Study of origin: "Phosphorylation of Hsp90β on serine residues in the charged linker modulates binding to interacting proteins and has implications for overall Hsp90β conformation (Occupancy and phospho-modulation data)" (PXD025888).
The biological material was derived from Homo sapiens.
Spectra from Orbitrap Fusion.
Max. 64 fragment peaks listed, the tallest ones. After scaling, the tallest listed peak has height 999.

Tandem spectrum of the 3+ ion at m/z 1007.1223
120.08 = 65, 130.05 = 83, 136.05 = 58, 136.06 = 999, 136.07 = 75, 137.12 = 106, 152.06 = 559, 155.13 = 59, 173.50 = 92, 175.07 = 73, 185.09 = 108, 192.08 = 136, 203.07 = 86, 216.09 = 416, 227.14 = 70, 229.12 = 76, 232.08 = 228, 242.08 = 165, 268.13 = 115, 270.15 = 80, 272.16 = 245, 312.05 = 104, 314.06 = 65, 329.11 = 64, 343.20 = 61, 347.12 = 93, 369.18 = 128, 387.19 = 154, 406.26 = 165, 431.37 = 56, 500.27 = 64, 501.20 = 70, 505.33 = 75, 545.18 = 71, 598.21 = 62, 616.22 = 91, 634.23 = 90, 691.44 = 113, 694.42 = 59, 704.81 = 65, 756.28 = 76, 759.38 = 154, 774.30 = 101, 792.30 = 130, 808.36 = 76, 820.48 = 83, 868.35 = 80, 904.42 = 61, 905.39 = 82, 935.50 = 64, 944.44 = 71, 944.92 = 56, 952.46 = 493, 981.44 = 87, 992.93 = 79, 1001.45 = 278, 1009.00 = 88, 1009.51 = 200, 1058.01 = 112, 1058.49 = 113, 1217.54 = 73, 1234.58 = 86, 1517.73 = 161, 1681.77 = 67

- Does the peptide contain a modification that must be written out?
  Yes. Modification entry: phosphorylation on S20, a heavy SILAC label on K27 and a heavy SILAC label on K29.

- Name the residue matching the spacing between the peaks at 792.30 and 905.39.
  Spacing 113.09 -> leucine or isoleucine (L/I), residue mass 113.08.

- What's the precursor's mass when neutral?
  The value is 3018.345 Da, the product of (m/z − 1.00728) and 3.

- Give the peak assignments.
  155.13 y1 +K[Label:13C(6)15N(2)]
270.15 y2 +D
406.26 y3 +K[Label:13C(6)15N(2)]
505.33 y4 +V
691.44 y6 +SV
820.48 y7 +E
935.50 y8 +D
1217.54 y10 +S[Phospho]D
808.36 y14(2+)
1001.45 y18(2+)
1058.01 y19(2+) +I
203.07 b2 +DS
347.12 b4 +GS
634.23 b7 +DTA
792.30 b9 +SA
905.39 b10 +I
137.12 y1-18
1234.58 y11-98
1517.73 y14-98
759.38 y14-98(2+)
952.46 y18-98(2+)
992.93 y18-17(2+)
1009.00 y19-98(2+)
242.08 b3-18
329.11 b4-18
545.18 b6-18
616.22 b7-18
774.30 b9-18
175.07 a2
185.09 internal PS
272.16 internal SAI
343.20 internal ASAI
387.19 internal PSTT
1009.51 y19-98(2+) 13C
1058.49 y19(2+) 13C

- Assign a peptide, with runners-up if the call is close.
  DSGSDTASAIIPSTTPSVDS[Phospho]DDESVVK[Label:13C(6)15N(2)]DK[Label:13C(6)15N(2)] (prob. 90%) / DSGSDTASAIIPSTTPS[Phospho]VDSDDESVVK[Label:13C(6)15N(2)]DK[Label:13C(6)15N(2)] (prob. 10%)
Localization is not certain.

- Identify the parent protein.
  Rab11 family-interacting protein 1 (RAB11FIP1, Q6WKZ4), residues 183 to 211.

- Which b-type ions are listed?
  b2, b4, b7, b9 and b10.

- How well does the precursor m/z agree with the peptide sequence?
  The calculated m/z comes out at 1007.1210, for an error of +1.3 ppm.